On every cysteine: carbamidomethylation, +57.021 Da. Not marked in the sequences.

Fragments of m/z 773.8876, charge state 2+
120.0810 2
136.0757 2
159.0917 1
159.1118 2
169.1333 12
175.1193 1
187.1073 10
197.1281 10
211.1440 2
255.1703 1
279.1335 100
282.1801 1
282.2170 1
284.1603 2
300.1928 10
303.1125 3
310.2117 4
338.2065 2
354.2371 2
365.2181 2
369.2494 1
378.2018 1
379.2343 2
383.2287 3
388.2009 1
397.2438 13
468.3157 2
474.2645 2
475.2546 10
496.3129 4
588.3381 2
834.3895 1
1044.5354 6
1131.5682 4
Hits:
* MGNISPLTGSN[+0.9840]GEIR - medium
Peak assignments: 1044.5354 is y10+ | 1131.5682 is y11+ | 303.1125 is b3+ | 474.2645 is y4+ | 175.1193 is y1+ | 834.3895 is y8+

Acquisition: This sample is of Olea europaea subsp. europaea origin. Sample conditions: strain: cultivar Galega vulgar, embryogenic line; material: conditioned culture medium (secretome). The proteins were cleaved with trypsin. Mass spectrometer used: Orbitrap Exploris 240.